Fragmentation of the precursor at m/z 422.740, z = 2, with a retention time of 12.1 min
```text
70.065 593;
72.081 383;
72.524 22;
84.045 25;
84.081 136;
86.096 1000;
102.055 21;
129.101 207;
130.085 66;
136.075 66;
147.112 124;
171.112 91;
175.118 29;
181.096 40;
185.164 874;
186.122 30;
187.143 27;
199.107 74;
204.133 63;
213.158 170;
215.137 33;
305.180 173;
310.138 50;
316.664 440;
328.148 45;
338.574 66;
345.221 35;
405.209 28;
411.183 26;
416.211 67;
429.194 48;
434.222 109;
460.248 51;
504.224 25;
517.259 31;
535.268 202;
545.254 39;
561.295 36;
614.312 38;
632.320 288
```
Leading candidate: LVPTETGK
How sure: near certain
PTMs: none
Formula: C37H65N9O13
Monoisotopic mass: 843.4702 Da
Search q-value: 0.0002
Order not shown by the fragments: L1-V2
Interpreted peaks:
147.112: y1
204.133: y2
305.180: y3
434.222: y4
535.268: y5
632.320: y6
316.664: y6(2+)
213.158: b2
129.101: y1-H2O
130.085: y1-NH3
186.122: y2-H2O
416.211: y4-H2O
517.259: y5-H2O
614.312: y6-H2O
185.164: a2
171.112: int PT-CO
181.096: int PT-H2O
199.107: int PT
310.138: int PTE-H2O
328.148: int PTE
429.194: int PTET
70.065: Imm-P
72.081: Imm-V
84.045: Imm-E-H2O
84.081: Imm-K-NH3
86.096: Imm-L/I
102.055: Imm-E

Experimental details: Sampled organism(s): Nitrospira moscoviensis. Sample details: run type: fraction series; strain: M-1; genome: NZ_CP011801.1; material: cells; medium: NOB mineral salts medium with nitrite; setting: membrane bioreactor, steady state; extract: soluble protein fraction, high pH reversed-phase fractionated; fraction: high pH fraction 2. Protease used: trypsin. The instrument was Q Exactive.